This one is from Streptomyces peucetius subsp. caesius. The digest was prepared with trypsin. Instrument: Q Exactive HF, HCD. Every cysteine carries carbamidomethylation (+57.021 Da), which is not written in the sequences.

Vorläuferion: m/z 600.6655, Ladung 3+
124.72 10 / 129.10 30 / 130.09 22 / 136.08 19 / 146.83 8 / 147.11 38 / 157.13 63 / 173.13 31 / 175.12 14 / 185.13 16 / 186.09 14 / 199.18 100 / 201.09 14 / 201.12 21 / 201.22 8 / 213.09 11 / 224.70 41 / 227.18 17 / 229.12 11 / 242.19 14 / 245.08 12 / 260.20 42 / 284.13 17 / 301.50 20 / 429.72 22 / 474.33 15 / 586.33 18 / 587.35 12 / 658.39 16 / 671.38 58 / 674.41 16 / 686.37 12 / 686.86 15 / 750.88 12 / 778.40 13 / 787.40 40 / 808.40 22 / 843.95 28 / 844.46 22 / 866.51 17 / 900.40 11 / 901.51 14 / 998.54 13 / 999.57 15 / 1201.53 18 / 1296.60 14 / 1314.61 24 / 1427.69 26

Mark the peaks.
147.11 is y1, 260.20 is y2, 474.33 is y4, 674.41 is y6, 787.40 is y13^2, 843.95 is y14^2, 227.18 is b2, 1427.69 is b12, 129.10 is y1-H2O, 130.09 is y1-NH3, 242.19 is y2-H2O, 778.40 is y13-H2O^2, 199.18 is a2

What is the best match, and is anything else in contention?
IIEDREQEIAETIIK
Match probability: 99%

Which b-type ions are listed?
b2 and b12.

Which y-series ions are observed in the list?
y1, y2, y4, y6, y13 and y14.